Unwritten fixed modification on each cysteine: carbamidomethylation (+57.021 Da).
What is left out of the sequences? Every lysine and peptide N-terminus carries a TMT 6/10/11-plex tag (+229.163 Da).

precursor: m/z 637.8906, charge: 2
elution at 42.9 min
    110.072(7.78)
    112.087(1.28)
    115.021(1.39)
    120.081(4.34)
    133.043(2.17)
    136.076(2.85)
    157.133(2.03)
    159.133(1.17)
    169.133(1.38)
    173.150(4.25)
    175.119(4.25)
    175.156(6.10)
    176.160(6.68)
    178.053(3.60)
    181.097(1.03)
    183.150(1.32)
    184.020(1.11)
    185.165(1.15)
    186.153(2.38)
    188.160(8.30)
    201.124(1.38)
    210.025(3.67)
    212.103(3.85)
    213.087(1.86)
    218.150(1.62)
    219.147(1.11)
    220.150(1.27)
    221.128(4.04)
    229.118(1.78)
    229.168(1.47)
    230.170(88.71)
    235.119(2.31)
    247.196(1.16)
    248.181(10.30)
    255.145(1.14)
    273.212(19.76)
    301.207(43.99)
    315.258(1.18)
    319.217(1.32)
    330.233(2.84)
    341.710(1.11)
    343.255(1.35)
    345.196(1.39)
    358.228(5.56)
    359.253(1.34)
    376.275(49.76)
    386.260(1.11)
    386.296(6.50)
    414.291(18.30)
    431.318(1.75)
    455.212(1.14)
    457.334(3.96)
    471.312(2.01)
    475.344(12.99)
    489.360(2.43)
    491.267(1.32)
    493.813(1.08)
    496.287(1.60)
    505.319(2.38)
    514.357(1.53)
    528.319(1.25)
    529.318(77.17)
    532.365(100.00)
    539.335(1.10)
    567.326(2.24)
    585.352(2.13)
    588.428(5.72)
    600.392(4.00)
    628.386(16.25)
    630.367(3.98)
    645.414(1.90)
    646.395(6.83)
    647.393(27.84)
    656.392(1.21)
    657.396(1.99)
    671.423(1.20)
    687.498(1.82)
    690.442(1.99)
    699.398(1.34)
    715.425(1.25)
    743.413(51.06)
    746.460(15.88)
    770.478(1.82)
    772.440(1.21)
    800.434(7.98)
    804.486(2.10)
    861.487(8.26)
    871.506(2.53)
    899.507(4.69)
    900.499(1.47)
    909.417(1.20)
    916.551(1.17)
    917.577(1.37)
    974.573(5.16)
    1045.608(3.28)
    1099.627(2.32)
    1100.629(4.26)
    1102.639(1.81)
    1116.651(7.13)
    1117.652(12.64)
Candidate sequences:
#1 ALDVDVGK: leaning
Neutral mass: 1273.767 Da
Fragment assignments: y1 376.275, y3 532.365, y4 647.393, y5 746.460, y6 861.487, y7 974.573, b1 301.207, b2 414.291, b3 529.318, b4 628.386, b5 743.413, b7 899.507, y1-NH3 359.253, y3-H2O 514.357, y4-NH3 630.367, a1 273.212, a2 386.296, a4 600.392, a7 871.506, LD-CO internal 201.124, LD internal 229.118, tag ion 230.170

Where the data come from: Protease for the digest: trypsin.